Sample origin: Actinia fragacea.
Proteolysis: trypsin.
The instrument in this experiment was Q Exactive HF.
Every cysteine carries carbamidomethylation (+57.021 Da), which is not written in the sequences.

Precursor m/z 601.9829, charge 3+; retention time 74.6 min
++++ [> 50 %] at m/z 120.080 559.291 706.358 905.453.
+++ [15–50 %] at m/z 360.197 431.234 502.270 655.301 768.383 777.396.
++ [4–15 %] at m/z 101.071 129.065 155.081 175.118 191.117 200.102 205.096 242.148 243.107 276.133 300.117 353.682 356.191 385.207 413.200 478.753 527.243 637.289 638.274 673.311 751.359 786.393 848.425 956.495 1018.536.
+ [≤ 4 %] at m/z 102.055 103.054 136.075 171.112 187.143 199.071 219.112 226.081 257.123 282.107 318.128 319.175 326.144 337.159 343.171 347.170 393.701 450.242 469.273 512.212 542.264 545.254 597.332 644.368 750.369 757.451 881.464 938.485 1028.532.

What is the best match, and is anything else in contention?
ESTINQLIGAAFGAAGQR
Confidence: 0.99
Close rivals: none close

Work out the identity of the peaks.
559.291 y6; 120.080 immonium F; 905.453 y10; 706.358 y7; 431.234 y4; 777.396 y8; 360.197 y3; 502.270 y5; 655.301 b6-H2O; 768.383 b7-H2O; 1018.536 y11; 673.311 b6; 786.393 b7; 243.107 internal NQ; 175.118 y1; 356.191 internal INQ; 200.102 internal GAA; 129.065 internal GA; 413.200 b4-H2O; 848.425 y9; 101.071 immonium Q; 353.682 y7++; 205.096 internal FG; 276.133 internal AFG; 242.148 internal QL; 191.117 internal AF-CO; 956.495 b9; 527.243 b5-H2O; 300.117 b3-H2O; 171.112 internal IG; 542.264 y6-NH3; 469.273 internal INQL; 347.170 internal GAAF; 102.055 a1; 938.485 b9-H2O; 219.112 internal AF; 257.123 internal AGQ; 318.128 b3; 881.464 b8-H2O; 343.171 y3-NH3; 199.071 b2-H2O; 545.254 b5

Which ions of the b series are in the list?
b3, b5, b6, b7 and b9.

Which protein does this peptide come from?
methylmalonate-semialdehyde dehydrogenase (CoA acylating) (LOC116297478, A0A6P8IA40, Actinia tenebrosa), residues 289 to 306.